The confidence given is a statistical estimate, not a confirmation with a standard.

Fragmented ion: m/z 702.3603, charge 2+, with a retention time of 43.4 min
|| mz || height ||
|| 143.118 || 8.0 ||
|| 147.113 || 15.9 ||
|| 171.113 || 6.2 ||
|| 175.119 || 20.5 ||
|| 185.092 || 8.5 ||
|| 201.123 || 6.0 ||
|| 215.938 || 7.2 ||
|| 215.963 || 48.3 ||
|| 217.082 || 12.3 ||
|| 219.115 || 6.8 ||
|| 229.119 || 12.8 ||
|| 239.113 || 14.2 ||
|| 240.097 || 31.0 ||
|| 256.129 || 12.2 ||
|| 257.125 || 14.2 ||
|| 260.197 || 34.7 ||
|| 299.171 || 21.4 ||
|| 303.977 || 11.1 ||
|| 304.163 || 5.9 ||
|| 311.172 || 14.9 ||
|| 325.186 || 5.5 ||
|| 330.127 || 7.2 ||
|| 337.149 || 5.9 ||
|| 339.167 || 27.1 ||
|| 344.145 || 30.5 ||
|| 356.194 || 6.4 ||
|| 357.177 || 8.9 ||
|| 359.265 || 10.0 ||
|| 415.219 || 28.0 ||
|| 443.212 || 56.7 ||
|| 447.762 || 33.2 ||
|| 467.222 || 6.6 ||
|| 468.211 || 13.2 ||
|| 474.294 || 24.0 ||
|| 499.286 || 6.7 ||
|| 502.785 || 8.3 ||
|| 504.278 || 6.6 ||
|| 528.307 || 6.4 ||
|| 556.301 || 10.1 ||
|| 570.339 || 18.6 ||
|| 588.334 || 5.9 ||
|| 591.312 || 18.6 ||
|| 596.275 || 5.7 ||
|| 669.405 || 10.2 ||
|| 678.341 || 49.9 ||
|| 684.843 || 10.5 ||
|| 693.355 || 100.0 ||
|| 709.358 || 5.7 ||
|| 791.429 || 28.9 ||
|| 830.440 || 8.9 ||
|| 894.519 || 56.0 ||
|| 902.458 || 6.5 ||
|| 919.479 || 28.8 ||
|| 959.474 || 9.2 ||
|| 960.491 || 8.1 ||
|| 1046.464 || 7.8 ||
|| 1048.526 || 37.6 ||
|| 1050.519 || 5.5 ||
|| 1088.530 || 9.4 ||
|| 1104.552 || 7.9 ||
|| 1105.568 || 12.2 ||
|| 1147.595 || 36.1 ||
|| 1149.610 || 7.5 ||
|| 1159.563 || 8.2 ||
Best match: QQVEQLSSSLER
Conf.: 0.99
Calculated monoisotopic mass: 1402.7052 Da
Error: +0.6 ppm
Explained intensity: 44%
Cleavages seen: 9 of 11
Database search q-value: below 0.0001
Species: Bos taurus
Order not shown by the fragments: S9-L10
Identified fragments:
| m/z | ion |
|---|---|
| 175.119 | y1 |
| 304.163 | y2 |
| 504.278 | y4 |
| 591.312 | y5 |
| 678.341 | y6 |
| 791.429 | y7 |
| 919.479 | y8 |
| 1048.526 | y9 |
| 1147.595 | y10 |
| 257.125 | b2 |
| 356.194 | b3 |
| 902.458 | y8-NH3 |
| 239.113 | b2-H2O |
| 240.097 | b2-NH3 |
| 339.167 | b3-NH3 |
| 467.222 | b4-H2O |
| 468.211 | b4-NH3 |
| 596.275 | b5-NH3 |
| 709.358 | b6-NH3 |
| 693.355 | precursor-H2O^2 |
| 201.123 | int. LS |
| 229.119 | int. VE |
| 357.177 | int. QVE |

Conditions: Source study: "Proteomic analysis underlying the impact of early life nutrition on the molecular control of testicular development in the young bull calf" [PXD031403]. The sample derives from Bos taurus. Recorded for this sample: material: testes parenchyma. Proteolysis was carried out with trypsin. Spectra were acquired by HCD fragmentation; the instrument was Q Exactive.